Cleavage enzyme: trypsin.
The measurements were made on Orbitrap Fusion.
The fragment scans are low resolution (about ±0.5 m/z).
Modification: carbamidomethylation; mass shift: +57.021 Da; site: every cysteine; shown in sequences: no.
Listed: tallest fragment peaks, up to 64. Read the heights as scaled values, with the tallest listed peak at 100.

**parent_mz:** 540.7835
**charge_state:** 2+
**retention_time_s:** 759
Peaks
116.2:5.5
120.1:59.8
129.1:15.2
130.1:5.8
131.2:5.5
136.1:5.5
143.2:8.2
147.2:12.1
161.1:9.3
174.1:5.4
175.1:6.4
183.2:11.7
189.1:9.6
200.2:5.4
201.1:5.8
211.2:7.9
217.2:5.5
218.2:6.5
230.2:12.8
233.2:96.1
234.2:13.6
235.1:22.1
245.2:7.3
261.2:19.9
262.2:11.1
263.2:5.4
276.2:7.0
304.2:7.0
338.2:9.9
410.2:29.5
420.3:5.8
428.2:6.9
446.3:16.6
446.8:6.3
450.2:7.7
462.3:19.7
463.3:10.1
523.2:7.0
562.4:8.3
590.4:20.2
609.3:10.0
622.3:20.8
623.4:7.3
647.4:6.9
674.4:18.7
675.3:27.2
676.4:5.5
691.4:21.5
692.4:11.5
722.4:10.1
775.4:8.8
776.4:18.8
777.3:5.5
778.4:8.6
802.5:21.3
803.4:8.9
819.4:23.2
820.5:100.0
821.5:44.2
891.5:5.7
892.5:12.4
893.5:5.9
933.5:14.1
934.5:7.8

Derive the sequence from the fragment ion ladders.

With a charge of 2+, the precursor at m/z 540.7835 amounts to 1079.552 Da as a neutral molecule.

Take water plus a proton (19.018) as the start and read the y series from the C-terminus:
y1 147.2: +128.2 = K/Q
y2 262.2: +115.0 = D
y4 462.3: +200.1 = perhaps A + E, or L/I + S, or T + V (order unknown)
y5 590.4: +128.1 = K/Q
y6 691.4: +101.0 = T
y7 820.5: +129.1 = E
y8 933.5: +113.0 = L/I
Delta (MH+ - last y): 147.1 = F

b ladder (N-terminus first), start = proton (1.007):
b2 261.2: +260.2 = perhaps E + M, or F + L/I, or L/I + M(+15.99), or P + Y (order unknown)
b 819.4: +558.2 = a stretch that the mass alone does not identify
b 934.5: +115.1 = D
Gap from the last b ion to MH+ - H2O: 128.0 = K/Q

Reading, N- to C-terminus: FLET(K/Q)[200.1 Da]D(K/Q) (unresolved stretches are given as masses). L = Leu or Ile.

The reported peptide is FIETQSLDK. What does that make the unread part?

SL weighs 200.116, for the gap of 200.1.
Total: 1079.550 Da calculated, 1079.552 Da from the precursor.

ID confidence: 99%
Peak labels:
129.1  y_1-H2O
147.2  y_1
233.2  a_2
245.2  y_2-NH3
261.2  b_2
262.2  y_2
462.3  y_4
590.4  y_5
674.4  y_6-NH3
691.4  y_6
692.4  y_6 13C
802.5  b_7-NH3 or y_7-H2O
819.4  b_7
820.5  y_7
821.5  y_7 13C
933.5  y_8
934.5  b_8